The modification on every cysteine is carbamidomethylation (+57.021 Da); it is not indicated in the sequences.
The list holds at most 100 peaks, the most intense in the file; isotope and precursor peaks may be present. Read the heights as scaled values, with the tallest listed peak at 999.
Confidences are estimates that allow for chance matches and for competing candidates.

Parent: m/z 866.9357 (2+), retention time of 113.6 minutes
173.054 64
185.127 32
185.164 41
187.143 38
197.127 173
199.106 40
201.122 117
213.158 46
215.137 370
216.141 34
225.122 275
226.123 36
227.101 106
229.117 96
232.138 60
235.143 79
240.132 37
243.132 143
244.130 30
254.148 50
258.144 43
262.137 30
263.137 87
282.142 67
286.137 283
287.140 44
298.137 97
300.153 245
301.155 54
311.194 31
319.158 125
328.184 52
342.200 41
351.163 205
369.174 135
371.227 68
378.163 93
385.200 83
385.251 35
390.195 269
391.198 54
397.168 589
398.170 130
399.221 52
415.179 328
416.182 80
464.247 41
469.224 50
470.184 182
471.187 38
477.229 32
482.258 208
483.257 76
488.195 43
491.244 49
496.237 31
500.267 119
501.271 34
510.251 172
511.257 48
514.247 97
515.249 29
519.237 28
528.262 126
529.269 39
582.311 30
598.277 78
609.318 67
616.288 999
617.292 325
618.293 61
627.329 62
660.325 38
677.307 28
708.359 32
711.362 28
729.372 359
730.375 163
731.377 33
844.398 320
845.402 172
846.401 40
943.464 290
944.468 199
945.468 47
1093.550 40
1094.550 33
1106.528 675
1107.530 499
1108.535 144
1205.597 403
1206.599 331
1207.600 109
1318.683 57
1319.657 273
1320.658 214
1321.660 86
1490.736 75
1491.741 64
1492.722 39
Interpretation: unassigned
Observed mass: 1731.857 Da

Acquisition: For digestion, trypsin was used. Instrument used: Q Exactive. Fragmentation used: HCD.